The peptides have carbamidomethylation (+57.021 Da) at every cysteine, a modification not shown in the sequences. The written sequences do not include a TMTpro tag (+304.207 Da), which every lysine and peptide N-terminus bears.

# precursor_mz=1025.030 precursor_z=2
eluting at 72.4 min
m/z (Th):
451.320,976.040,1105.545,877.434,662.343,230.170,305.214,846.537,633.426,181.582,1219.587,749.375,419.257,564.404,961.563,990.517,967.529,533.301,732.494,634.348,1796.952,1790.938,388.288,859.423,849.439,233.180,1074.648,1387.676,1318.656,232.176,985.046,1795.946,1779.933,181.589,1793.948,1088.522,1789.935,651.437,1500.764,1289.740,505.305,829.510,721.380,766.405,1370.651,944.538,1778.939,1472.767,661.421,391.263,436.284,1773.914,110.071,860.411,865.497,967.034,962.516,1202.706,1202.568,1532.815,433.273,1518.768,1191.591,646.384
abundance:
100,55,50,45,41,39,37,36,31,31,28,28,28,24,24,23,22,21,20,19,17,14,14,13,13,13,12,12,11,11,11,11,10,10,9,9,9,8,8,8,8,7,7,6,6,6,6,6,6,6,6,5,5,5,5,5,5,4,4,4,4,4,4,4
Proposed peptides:
  NNESQLDNVS(+79.97)IK 99%
Theoretical neutral mass: 2048.0436 Da
Explained intensity: 71%
From protein: Uncharacterized protein (PF3D7_1241500, Q8I514)
Protein positions: 209-220
Taxon: Plasmodium falciparum
Peak labels: intact tag 305.214 | a1 391.263 | b1 419.257 | y1 451.320 | a2 505.305 | b2 533.301 | y2 564.404 | y3-H3PO4 633.426 | a3 634.348 | b3 662.343 | a4 721.380 | y4-H3PO4 732.494 | b4 749.375 | y5-H3PO4 846.537 | a5 849.439 | b5-H2O 859.423 | b5-NH3 860.411 | b5 877.434 | y6-H3PO4 961.563 | a6 962.516 | precursor-H3PO4 2+ 976.040 | b6 990.517 | y7-H3PO4 1074.648 | b7-NH3 1088.522 | b7 1105.545 | a8 1191.591 | b8-NH3 1202.568 | y8-H3PO4 1202.706 | b8 1219.587 | y9-H3PO4 1289.740 | b9 1318.656 | b10-H3PO4 1387.676 | b11-H3PO4 1500.764 | y11-H3PO4 1532.815

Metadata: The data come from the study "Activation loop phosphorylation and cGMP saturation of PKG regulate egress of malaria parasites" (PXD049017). Organism: Plasmodium falciparum 3D7. Digestion protease: trypsin. Mass spectrometer: Orbitrap Eclipse. Fragmentation method: HCD.